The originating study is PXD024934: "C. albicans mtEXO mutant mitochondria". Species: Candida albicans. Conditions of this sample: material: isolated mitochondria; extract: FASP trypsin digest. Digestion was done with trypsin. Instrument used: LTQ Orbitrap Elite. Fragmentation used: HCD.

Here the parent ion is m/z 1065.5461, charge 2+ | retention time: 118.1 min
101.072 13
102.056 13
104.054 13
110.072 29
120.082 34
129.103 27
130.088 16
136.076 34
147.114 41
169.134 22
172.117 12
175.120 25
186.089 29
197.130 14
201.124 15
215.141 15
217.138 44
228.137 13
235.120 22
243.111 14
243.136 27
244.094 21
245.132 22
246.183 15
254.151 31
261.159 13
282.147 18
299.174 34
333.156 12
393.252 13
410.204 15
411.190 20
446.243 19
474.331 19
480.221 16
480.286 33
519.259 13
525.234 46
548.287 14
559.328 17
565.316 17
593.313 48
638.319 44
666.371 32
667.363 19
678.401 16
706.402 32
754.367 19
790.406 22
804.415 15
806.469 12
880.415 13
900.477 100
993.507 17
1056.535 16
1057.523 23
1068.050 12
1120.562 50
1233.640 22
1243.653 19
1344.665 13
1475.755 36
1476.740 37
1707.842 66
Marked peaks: a1 = 101.072, immonium E = 102.056, immonium H = 110.072, immonium F = 120.082, y1-H2O = 129.103, y1-NH3 = 130.088, immonium Y = 136.076, y1 = 147.114, b2 = 186.089, internal LE-CO = 215.141, internal NI = 228.137, internal PH = 235.120, internal NQ = 243.111, internal LE = 243.136, internal EN = 244.094, y2 = 246.183, b3-NH3 = 282.147, b3 = 299.174, y3 = 393.252, b4-H2O = 410.204, b4-NH3 = 411.190, y4 = 480.286, b5-NH3 = 525.234, b6-NH3 = 638.319, y5 = 666.371, b8-NH3 = 880.415, y7 = 900.477, b9-NH3 = 993.507, precursor-H2O++ = 1056.535, y9 = 1120.562, y12 = 1475.755
Proposed peptide: QGLENINQLGYPHWSFVK
Match confidence: near certain
Modified residues: none | Elemental formula: C99H144N26O27 | Mass error: +3.9 ppm | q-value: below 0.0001 | Measured neutral mass: 2129.078 Da